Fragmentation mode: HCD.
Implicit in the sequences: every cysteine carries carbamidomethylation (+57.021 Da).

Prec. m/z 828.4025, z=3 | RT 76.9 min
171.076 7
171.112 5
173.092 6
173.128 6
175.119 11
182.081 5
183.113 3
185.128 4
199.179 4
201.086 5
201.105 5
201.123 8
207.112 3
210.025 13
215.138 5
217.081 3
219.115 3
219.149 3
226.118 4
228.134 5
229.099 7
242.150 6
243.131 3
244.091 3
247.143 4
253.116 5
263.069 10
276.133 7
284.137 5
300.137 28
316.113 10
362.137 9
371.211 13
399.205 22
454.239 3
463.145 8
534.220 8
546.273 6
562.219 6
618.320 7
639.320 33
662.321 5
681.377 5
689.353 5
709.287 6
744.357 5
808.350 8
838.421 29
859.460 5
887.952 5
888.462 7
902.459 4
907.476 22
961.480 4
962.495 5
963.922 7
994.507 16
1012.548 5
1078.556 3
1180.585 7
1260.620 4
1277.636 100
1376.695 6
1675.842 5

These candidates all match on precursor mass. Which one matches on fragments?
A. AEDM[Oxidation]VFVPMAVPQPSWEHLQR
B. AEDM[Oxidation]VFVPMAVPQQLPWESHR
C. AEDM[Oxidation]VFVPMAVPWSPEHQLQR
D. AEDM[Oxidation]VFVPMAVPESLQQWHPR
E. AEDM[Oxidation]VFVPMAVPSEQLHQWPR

AEDM[Oxidation]VFVPMAVPWSPEHQLQR, candidate C. The b and y ions that match come to 15 for A, 16 for B, 19 for C, 15 for D and 15 for E.

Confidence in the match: secure
Annotated peaks: [(175.119, "y(1)"), (681.377, "y(5)"), (907.476, "y(7)"), (454.239, "y(7)^2+"), (994.507, "y(8)"), (1180.585, "y(9)"), (1277.636, "y(10)"), (639.320, "y(10)^2+"), (1376.695, "y(11)"), (1675.842, "y(14)"), (838.421, "y(14)^2+"), (887.952, "y(15)^2+"), (961.480, "y(16)^2+"), (201.086, "b(2)"), (316.113, "b(3)"), (463.145, "b(4)"), (562.219, "b(5)"), (709.287, "b(6)"), (808.350, "b(7)"), (1260.620, "y(10)-NH3"), (744.357, "b(7)-CH4SO"), (173.092, "a(2)"), (534.220, "a(5)"), (171.112, "int(AV)"), (201.105, "int(PM-CO)"), (219.149, "int(VF-CO)"), (229.099, "int(PM)"), (242.150, "int(QL)"), (247.143, "int(VF)"), (263.069, "int(DM[Oxidation])"), (284.137, "int(PW)"), (300.137, "int(PMA)"), (362.137, "int(DM[Oxidation]V)"), (399.205, "int(VPMA)"), (888.462, "y(15)^2+ M+1")]